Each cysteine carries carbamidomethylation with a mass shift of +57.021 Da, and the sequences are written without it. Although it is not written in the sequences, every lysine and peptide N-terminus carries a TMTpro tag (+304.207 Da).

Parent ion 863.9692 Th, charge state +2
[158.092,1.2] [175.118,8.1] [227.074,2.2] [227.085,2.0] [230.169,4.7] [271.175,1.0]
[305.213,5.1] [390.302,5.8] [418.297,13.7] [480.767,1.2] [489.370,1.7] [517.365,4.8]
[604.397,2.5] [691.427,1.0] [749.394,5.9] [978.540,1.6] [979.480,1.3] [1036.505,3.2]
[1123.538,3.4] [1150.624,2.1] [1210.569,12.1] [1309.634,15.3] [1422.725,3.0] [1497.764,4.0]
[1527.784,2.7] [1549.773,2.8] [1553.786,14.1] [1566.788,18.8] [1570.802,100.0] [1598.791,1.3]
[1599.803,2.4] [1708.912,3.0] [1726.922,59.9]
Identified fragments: 175.12: y1+; 749.39: y7+; 979.48: y9+; 1036.51: y10+; 1123.54: y11+; 1210.57: y12+; 1309.63: y13+; 418.30: b1+; 517.37: b2+; 604.40: b3+; 691.43: b4+; 978.54: b7+; 1150.62: b9+; 158.09: y1-NH3+; 271.18: y2-NH3+; 390.30: a1+; 489.37: a2+; 1726.92: precursor+; 305.21: tag ion
Likeliest peptide: LVSSGTEATMSALR
Confidence: 99%
Calculated mass: 1725.9256 Da; Mass error: -1.0 ppm; Bonds covered: 8 of 13; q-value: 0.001

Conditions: The digestion used trypsin. Which instrument? Orbitrap Exploris 480. Note that fragments of known charge are reported as if singly charged.